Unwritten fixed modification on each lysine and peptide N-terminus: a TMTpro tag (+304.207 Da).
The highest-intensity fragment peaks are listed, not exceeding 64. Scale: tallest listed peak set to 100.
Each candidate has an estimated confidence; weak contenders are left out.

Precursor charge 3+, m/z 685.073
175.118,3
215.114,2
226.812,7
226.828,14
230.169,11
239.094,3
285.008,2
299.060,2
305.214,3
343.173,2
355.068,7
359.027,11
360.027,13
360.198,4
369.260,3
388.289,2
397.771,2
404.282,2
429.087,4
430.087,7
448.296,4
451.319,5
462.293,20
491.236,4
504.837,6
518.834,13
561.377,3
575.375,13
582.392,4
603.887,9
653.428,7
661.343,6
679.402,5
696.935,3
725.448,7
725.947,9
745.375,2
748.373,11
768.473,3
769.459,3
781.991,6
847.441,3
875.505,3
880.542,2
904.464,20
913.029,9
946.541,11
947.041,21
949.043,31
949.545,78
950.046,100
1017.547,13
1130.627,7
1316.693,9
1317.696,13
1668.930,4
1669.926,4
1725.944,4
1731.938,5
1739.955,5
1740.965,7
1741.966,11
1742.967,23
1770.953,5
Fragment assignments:
y1 175.118
y4 360.198
y5 491.236
y7 661.343
y8 748.373
y9 847.441
y10 904.464
y11 1017.547
y12 1130.627
y14 1316.693
b1^2 369.260
b2^2 397.771
b3^2 462.293
b4^2 518.834
b5^2 575.375
b6^2 603.887
b8^2 696.935
b9^2 725.448
b10^2 781.991
y2-NH3 215.114
y4-NH3 343.173
precursor-NH3^3 679.402
cleaved tag 305.214
b9^2+i 725.947
y14+i 1317.696
ID: KGEILGVSGLMGAGR (confidence 0.99)
Elemental formula: C77[13C]14H159N21[15N]4O25S | Monoisotopic mass: 2052.2011 Da | Share of listed intensity explained: 30% | Observed mass: 2052.197 Da | Order not shown by the fragments: G12-G14

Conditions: The proteins had been digested by trypsin. Acquisition instrument: Orbitrap Fusion Lumos.